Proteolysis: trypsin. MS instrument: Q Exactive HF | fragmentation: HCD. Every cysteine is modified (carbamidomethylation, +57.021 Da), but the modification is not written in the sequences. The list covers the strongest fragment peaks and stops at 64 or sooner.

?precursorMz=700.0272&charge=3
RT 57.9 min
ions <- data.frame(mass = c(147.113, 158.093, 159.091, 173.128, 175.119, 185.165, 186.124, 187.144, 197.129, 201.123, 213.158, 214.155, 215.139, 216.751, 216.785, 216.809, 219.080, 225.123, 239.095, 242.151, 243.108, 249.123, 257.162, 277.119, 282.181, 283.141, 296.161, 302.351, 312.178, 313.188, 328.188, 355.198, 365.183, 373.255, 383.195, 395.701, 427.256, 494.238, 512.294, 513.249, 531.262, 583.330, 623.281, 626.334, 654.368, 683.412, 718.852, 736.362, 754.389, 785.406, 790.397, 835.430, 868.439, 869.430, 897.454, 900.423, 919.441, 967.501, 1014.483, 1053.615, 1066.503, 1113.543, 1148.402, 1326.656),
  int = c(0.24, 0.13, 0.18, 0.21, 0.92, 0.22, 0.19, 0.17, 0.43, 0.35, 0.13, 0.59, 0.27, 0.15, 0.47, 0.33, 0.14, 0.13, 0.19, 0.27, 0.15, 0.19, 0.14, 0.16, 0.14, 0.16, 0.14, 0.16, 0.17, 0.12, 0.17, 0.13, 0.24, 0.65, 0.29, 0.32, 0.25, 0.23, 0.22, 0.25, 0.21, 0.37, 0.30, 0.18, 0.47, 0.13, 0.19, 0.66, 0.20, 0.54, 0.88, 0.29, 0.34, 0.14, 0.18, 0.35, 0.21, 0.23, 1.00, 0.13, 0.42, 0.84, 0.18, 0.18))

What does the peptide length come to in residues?
It contains 19 residues.

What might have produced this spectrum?
QIASMLQNVVNDMAATVHR
Probability: 90%

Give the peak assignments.
y1-NH3 at 158.093; internal-TV-CO at 173.128; y1 at 175.119; internal-TV at 201.123; a2 at 214.155; internal-SM at 219.080; b2-NH3 at 225.123; b2 at 242.151; internal-QN at 243.108; b3-NH3 at 296.161; y2 at 312.178; b3 at 313.188; b4-NH3 at 383.195; y4 at 512.294; b5-H2O at 513.249; b5 at 531.262; y5 at 583.330; b6-H2O at 626.334; y6 at 654.368; y13-H2O++ at 718.852; b7-H2O at 754.389; y7 at 785.406; b8-H2O at 868.439; b8-NH3 at 869.430; y8 at 900.423; b9-H2O at 967.501; y9 at 1014.483; y10 at 1113.543; y12 at 1326.656

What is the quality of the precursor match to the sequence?
A theoretical m/z of 700.0226 puts the error at +6.6 ppm.